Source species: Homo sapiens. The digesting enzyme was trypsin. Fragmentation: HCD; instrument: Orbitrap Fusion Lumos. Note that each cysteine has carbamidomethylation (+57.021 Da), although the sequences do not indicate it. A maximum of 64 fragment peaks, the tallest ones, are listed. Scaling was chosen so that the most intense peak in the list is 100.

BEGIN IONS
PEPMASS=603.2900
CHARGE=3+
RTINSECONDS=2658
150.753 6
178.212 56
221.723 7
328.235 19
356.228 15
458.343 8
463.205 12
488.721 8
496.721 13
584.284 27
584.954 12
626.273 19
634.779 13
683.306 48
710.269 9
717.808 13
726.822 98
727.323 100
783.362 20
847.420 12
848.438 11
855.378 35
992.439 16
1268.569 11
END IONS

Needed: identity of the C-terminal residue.
R (arginine).

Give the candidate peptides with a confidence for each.
1) K[GG]ISPFEHQTYCQR | 0.99

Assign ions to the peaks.
463.21 -> y(3)+, 626.27 -> y(4)+, 727.32 -> y(5)+, 855.38 -> y(6)+, 992.44 -> y(7)+, 496.72 -> y(7)++, 634.78 -> y(9)++, 683.31 -> y(10)++, 726.82 -> y(11)++, 783.36 -> y(12)++, 356.23 -> b(2)+, 717.81 -> y(11)-H2O++, 328.24 -> a(2)+

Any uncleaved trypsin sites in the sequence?
The peptide contains none.